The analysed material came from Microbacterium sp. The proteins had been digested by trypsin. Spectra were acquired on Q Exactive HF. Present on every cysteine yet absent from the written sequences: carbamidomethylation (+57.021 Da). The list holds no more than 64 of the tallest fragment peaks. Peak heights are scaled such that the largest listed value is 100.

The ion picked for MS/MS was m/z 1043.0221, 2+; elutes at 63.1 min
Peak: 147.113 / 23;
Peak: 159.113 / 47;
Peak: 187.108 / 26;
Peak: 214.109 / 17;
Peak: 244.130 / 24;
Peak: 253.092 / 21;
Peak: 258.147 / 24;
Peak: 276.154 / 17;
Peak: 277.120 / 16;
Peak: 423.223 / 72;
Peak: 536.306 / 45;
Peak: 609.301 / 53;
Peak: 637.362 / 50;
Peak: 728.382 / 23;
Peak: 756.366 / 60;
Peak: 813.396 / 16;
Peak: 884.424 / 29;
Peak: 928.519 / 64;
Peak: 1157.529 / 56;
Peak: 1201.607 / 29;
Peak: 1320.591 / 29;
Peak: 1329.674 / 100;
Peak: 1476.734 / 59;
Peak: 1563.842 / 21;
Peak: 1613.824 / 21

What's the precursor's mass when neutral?
(m/z − 1.00728) × 2 = 2084.030 Da.

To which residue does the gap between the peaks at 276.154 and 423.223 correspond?
Subtraction gives 147.069, which matches the residue mass of phenylalanine (F) (147.068).

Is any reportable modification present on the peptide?
No reportable modification.

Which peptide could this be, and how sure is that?
SVGIDHFGASADYKTLFEK
Confidence: 99%

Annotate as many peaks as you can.
147.113 is y1; 159.113 is a2; 187.108 is b2; 244.130 is b3; 253.092 is DH internal; 258.147 is y2-H2O; 276.154 is y2; 277.120 is FE internal; 423.223 is y3; 536.306 is y4; 609.301 is b6; 637.362 is y5; 756.366 is b7; 813.396 is b8; 884.424 is b9; 928.519 is y7; 1157.529 is b12; 1201.607 is y10; 1320.591 is b13; 1329.674 is y12; 1476.734 is y13; 1613.824 is y14

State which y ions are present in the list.
y1, y2, y3, y4, y5, y7, y10, y12, y13 and y14.

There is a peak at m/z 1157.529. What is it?
The peak at m/z 1157.529 comes from b12, that is, the first 12 residues (SVGIDHFGASAD), charge 1+.

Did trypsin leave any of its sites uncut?
It contains 1, located after K14.

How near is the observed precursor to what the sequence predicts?
That is an error of +3.9 ppm, since the calculated m/z is 1043.0180.